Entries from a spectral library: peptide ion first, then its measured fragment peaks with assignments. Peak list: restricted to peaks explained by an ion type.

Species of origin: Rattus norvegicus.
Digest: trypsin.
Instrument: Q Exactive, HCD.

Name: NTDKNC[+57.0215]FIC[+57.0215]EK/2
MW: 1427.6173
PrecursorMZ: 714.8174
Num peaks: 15
147.11 24 y1
188.10 27 a2
198.09 19 b2-H2O
199.07 14 b2-NH3
216.10 55 b2
244.13 14 int. DK
258.14 27 y2-H2O
276.16 24 y2
436.19 100 y3
549.27 23 y4
696.33 33 y5
856.37 34 y6
970.41 65 y7
1098.50 26 y8
1213.53 28 y9
Posterior probability: 99%

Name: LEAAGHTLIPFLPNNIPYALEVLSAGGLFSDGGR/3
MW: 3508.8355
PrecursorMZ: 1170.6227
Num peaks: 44
212.10 10 int. PN
233.13 6 int. PY-CO
245.13 8 int. PF
261.12 8 int. PY
289.16 23 y3
326.15 37 int. PNN
332.16 19 int. PYA
358.21 8 int. IPF
404.19 5 y4
439.23 31 int. LPNN
445.24 8 int. IPYA
491.22 11 y5
574.29 18 int. PYALE
579.29 5 b6
638.29 13 y6
673.36 13 int. PYALEV
680.34 7 b7
683.35 10 int. PFLPNN
751.37 7 y7
775.41 7 b8-H2O
793.42 23 b8
808.40 18 y8
851.47 7 b16++
865.42 58 y9
878.51 7 a9
888.49 10 b9-H2O
904.96 3 y18++
906.50 100 b9
936.45 33 y10
1023.48 65 y11
1136.57 41 y12
1150.62 14 b11
1235.64 25 y13
1263.71 54 b12
1364.68 21 y14
1477.77 14 y15
1548.81 9 y16
1588.83 7 b15
1673.95 4 a16
1701.93 31 b16
1711.87 5 y17
1790.92 4 y18-H2O
1791.90 5 y18-NH3
1808.92 90 y18
Posterior probability: 99%

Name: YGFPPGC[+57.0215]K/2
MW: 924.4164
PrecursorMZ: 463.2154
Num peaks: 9
147.11 47 y1
193.10 11 a2
221.09 32 b2
279.64 13 y5++
302.15 10 int. GFP
315.11 7 int. PGC[+57.0215]
461.22 39 y4
558.27 100 y5
762.36 15 y7
Posterior probability: 98%